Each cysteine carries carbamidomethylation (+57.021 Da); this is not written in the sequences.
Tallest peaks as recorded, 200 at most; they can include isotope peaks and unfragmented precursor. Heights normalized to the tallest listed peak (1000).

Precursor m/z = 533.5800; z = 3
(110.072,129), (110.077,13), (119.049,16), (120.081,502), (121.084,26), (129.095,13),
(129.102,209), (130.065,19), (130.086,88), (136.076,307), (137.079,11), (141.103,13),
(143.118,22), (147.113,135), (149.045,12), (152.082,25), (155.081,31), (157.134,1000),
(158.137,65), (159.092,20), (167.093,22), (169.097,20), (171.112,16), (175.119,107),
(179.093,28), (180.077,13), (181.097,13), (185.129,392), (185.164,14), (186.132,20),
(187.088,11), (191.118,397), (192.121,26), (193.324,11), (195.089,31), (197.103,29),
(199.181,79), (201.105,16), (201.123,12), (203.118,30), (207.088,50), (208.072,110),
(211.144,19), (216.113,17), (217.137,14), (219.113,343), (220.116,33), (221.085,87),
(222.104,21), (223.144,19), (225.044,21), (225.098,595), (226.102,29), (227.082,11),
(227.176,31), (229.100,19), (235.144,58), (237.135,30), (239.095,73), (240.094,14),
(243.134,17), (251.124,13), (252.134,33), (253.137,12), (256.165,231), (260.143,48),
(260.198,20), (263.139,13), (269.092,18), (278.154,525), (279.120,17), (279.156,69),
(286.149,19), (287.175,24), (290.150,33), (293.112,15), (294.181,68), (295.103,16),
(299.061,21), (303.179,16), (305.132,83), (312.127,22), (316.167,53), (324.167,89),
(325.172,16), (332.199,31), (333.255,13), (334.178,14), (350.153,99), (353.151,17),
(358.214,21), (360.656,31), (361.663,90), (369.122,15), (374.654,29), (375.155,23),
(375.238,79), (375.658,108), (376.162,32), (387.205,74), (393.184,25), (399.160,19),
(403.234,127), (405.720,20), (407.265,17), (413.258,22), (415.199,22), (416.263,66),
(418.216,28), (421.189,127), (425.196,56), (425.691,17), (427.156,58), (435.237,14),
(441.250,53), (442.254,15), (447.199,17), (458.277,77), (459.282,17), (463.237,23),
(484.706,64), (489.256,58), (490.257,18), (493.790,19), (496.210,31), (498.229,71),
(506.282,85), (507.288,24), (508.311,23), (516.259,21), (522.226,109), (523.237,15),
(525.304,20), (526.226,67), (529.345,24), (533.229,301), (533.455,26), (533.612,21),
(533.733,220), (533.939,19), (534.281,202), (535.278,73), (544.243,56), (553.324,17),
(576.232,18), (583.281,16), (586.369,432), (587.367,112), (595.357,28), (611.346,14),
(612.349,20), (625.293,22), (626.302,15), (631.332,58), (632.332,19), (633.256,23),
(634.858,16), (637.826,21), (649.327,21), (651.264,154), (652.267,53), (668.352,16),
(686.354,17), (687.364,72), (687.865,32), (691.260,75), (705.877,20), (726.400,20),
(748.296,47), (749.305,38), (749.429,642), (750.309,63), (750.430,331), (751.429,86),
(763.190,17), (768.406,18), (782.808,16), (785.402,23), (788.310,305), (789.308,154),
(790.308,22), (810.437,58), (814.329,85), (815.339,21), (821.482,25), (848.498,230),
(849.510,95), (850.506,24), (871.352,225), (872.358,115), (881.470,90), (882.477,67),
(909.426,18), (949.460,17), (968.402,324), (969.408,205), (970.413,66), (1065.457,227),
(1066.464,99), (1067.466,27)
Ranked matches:
  ALAFMPPGYEEDMK (99%)
Modified residues: none
Chemical formula: C72H107N15O22S2
Calculated mass: 1597.7157 Da
Matched intensity: 46%
Source protein: N-alpha-acetyltransferase 15, NatA auxiliary subunit (NAA15, Q9BXJ9)
Species: Homo sapiens
Observed mass: 1597.718 Da
Peak identities: a2 at 157.134, y2 at 278.154, F immonium at 120.081, internal AF-CO at 191.118, b2 at 185.129, internal AF at 219.113, y8 at 968.402, Y immonium at 136.076, b3 at 256.165, y9 at 1065.457, y7 at 871.352, y1-H2O at 129.102, y8 M+1 at 969.408, y5 at 651.264, y1 at 147.113, b4 at 403.234, y7 M+1 at 872.358, y4 at 522.226, y9 M+1 at 1066.464, internal AFM at 350.153, y1-NH3 at 130.086, y6 at 814.329, a4 at 375.238, internal PGYEED at 691.260, y2 M+1 at 279.156, y8 M+2 at 970.413, a2 M+1 at 158.137, y8++ at 484.706, b6 at 631.332, internal PPGYE at 544.243, y5 M+1 at 652.267, y2-H2O at 260.143, internal PPG at 252.134, internal AF M+1 at 220.116, internal LAF at 332.199, internal PG at 155.081, y9 M+2 at 1067.466, internal AF-CO M+1 at 192.121, F immonium M+1 at 121.084, y3 at 393.184, b8 at 785.402, internal LAFM at 463.237, y5-H2O at 633.256, internal PPGY at 415.199, y6 M+1 at 815.339, b5-H2O at 516.259, b2 M+1 at 186.132, b6 M+1 at 632.332, internal MP at 229.100, internal PGYEE at 576.232, internal MP-CO at 201.105, internal YE at 293.112, internal PPG M+1 at 253.137, Y immonium M+1 at 137.079

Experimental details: Derived from Homo sapiens. Fragmentation method: HCD.